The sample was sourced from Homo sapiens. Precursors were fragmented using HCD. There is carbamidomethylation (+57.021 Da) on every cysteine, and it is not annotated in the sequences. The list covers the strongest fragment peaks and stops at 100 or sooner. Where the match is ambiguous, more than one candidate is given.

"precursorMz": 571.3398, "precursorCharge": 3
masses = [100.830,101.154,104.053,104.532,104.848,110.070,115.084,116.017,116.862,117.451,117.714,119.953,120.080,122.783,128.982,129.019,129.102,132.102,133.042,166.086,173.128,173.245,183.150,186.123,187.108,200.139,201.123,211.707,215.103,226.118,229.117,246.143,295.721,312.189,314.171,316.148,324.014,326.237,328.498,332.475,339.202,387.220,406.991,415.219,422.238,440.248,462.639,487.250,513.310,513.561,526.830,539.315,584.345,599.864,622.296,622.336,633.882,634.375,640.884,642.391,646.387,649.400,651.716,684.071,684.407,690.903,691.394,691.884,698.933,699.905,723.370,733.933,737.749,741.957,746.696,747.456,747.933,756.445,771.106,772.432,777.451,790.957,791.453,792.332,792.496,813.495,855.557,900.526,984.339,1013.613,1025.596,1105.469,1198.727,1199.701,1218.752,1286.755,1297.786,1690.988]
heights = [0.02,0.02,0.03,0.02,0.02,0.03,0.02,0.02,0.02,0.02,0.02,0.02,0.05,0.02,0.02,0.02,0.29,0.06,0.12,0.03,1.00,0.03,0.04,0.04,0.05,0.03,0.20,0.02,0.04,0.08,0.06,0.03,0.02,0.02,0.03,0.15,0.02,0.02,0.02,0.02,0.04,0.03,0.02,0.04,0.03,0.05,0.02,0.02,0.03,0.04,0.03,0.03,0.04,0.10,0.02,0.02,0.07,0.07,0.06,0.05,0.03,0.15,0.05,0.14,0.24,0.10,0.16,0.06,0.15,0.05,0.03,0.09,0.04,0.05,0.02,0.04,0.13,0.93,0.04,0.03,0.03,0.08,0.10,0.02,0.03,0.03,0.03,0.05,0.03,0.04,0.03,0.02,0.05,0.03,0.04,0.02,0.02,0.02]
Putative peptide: SLDVVGKIKREIQNL 0.99
Mods: none
Mass error: -1.0 ppm
Intensity explained: 55%
Cleavages seen: 9 of 14
Protein match: 5'-AMP-activated protein kinase catalytic subunit alpha-2 (PRKAA2, P54646)
Precursor neutral mass: 1710.998 Da
Peak annotations: a2 173.128 | y13++ 756.445 | b2 201.123 | b3 316.148 | y11++ 649.400 | y12++ 698.933 | y13-NH3++ 747.933 | b14++ M+1 791.453 | y10++ 599.864 | b13++ 733.933 | b14++ 790.957 | y2-NH3 229.117 | y1 132.102 | y11-NH3++ 640.884 | y10 1198.727 | y7 900.526 | internal-DV-CO 187.108 | internal-DV 215.103 | y8 1013.613 | internal-GK 186.123 | y13-H2O++ 747.456 | b4 415.219 | internal-DVV 314.171 | y6 772.432 | y2 246.143 | a4 387.220 | y11 1297.786